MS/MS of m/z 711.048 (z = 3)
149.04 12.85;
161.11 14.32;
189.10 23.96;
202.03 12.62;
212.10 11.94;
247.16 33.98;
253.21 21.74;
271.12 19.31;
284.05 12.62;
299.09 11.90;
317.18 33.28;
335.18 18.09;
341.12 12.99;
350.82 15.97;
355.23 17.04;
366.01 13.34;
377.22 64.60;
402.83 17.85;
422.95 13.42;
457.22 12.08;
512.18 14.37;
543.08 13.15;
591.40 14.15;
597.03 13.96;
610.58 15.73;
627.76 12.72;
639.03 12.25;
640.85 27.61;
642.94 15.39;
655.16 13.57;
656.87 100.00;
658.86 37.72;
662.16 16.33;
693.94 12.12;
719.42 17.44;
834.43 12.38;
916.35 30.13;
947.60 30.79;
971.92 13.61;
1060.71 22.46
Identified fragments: y7 at 719.42; y8 at 834.43; y9 at 947.60; y10 at 1060.71; y11++ at 627.76; y12+++ at 457.22; y17++ at 971.92; b2 at 189.10; b4-H2O at 355.23; a2 at 161.11
ID: STIANYLNH(cam)LIDIGVAGFR
How sure: weak
Precursor neutral mass: 2130.122 Da

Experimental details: enzyme=trypsin. The spectra were recorded with HCD fragmentation. Fragment m/z values are accurate only to about 0.5.